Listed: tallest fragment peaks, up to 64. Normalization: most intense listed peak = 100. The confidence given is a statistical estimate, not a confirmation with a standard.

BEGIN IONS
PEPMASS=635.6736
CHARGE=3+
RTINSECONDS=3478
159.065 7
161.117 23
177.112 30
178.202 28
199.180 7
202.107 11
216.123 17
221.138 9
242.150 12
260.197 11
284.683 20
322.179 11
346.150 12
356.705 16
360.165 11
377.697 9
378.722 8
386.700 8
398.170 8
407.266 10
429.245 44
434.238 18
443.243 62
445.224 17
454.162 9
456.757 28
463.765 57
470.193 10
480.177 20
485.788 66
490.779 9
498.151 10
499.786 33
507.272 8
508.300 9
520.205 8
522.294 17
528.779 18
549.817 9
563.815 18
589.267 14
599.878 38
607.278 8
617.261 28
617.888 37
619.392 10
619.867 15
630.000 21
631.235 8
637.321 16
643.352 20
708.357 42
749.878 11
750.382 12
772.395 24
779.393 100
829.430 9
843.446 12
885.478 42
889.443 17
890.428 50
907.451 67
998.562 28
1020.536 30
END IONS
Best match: TARKADELLQAADDFIK (0.99)
Precursor error: -0.7 ppm
Intensity explained: 51%
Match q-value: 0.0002
Order taken from the database: T1-D6, I16-K17
Marked peaks:
y2 +IK	260.197
y3 +F	407.266
y4 +D	522.294
y5 +D	637.321
y6 +A	708.357
y7 +A	779.393
y8 +Q	907.451
y9 +L	1020.536
b6	643.352
b6 2+	322.179
b7 +E	772.395
b7 2+	386.700
b8 +L	885.478
b8 2+	443.243
b9 +L	998.562
b9 2+	499.786
b10 2+ +Q	563.815
b14 2+	749.878
y8-H2O	889.443
y8-NH3	890.428
y8-H2O 2+	445.224
b7-H2O 2+	377.697
b8-H2O 2+	434.238
b9-H2O 2+	490.779
p-NH3 3+	630.000
internal LQ	242.150
b14 2+ 13C	750.382

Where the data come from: Taxonomy: Physcomitrium patens. Note that the peptides were measured with no protease digestion. MS instrument: Q Exactive HF | fragmentation: HCD.